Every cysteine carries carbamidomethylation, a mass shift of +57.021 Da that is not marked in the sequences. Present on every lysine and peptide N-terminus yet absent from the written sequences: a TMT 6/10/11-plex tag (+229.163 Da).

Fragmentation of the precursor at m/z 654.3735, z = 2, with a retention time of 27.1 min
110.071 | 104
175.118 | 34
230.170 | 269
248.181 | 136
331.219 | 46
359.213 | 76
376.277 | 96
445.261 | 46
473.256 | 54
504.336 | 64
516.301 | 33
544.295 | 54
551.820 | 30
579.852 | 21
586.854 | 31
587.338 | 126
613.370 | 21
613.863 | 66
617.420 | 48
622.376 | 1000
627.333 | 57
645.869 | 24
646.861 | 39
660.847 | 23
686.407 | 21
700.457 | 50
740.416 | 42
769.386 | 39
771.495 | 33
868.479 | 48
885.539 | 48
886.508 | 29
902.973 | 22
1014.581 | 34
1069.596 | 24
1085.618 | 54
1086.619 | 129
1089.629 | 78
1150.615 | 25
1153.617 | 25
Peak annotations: 230.17 tag ion | 331.22 a1 | 359.21 b1 | 376.28 y1 | 445.26 a2 | 473.26 b2 | 504.34 y2 | 516.30 a3 | 544.30 b3 | 617.42 y3 | 622.38 precursor-CH4SO^2 | 627.33 b4-CH4SO | 700.46 y4-CH4SO | 740.42 b5-CH4SO | 771.50 y5-CH4SO | 868.48 b6-CH4SO | 885.54 y6-CH4SO
ID: ENAM[Oxidation]LQK
How sure: very strong, 99%
Mods: oxidation on M4
Chemical formula: C50[13C]8H100N12[15N]2O17S
Mass error: +0.3 ppm
Matched intensity: 65%
Cleavages seen: 6 of 6
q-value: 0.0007
Precursor neutral mass: 1306.732 Da
Residues the ladder does not order: none

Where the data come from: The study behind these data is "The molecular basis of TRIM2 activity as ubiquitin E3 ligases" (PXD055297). Organisms in this study: Homo sapiens and Mus musculus. Sample conditions: method: TMT isobaric labelling, high pH reversed-phase fractionation, nanoLC-MS/MS DDA; fraction: fraction 11. Enzyme: trypsin. Ions fragmented via HCD.